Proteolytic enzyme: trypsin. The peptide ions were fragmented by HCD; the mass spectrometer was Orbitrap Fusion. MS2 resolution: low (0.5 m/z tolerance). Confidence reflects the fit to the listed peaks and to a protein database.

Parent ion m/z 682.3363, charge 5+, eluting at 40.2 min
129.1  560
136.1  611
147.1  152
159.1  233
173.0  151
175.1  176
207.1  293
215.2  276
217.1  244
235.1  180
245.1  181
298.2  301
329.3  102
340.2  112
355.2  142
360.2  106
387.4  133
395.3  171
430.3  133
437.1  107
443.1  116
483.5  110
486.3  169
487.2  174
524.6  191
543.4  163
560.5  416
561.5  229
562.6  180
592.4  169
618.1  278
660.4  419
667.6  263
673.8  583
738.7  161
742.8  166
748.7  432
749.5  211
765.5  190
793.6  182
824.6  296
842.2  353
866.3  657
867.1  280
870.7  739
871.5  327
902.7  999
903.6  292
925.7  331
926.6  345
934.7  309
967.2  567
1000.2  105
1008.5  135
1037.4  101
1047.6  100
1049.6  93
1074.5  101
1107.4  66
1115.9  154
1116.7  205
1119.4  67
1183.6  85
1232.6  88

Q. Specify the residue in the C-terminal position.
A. Lysine, written K.

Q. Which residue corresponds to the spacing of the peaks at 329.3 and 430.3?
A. The distance between the peaks is 101.0, which fits the residue mass of threonine (T), 101.0.

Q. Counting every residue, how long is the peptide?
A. Residue count: 31.

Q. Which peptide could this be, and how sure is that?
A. QEATLSGSQYISFQQGPSMALHSGLHHRPDK [confident]

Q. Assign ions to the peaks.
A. 147.1: y1 | 395.3: y6(2+) | 902.7: y7 | 1183.6: y10 | 592.4: y10(2+) | 793.6: y14(2+) | 842.2: y15(2+) | 870.7: y16(2+) | 934.7: y17(2+) | 1115.9: y20(2+) | 329.3: b3 | 430.3: b4 | 543.4: b5 | 129.1: y1-H2O | 245.1: y2-NH3 | 1107.4: y20-NH3(2+) | 1047.6: b10-H2O or b20-H2O(2+) | 136.1: imm(Y) | 903.6: y7 13C